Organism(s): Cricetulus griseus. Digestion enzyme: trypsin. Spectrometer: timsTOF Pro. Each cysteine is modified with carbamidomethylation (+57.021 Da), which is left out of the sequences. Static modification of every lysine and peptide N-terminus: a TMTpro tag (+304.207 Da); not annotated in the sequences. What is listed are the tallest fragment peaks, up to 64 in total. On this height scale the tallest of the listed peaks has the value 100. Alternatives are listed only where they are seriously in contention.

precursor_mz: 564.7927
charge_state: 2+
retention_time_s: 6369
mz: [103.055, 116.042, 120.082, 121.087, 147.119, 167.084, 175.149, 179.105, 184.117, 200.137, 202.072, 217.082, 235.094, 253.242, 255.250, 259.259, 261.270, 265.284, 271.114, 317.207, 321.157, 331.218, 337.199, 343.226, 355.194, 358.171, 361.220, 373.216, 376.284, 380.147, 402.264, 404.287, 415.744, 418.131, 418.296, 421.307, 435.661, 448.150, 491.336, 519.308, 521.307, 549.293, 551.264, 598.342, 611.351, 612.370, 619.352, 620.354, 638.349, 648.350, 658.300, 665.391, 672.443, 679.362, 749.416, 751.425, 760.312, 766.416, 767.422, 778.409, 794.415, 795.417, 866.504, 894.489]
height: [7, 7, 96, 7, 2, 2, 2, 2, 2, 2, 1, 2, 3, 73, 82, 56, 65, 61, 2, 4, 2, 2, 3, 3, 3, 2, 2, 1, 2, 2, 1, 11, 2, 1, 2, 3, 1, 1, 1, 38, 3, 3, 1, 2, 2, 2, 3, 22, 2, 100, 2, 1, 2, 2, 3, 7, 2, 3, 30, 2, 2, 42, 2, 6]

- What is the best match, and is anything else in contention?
  VDEFVTD
Assignment confidence: very likely, 90%

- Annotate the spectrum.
  120.08 (imm. F); 121.09 (imm. F isotope); 217.08 (y2-H2O); 235.09 (y2); 376.28 (a1); 404.29 (b1); 519.31 (b2); 620.35 (a3); 648.35 (b3); 767.42 (a4); 795.42 (b4); 894.49 (b5)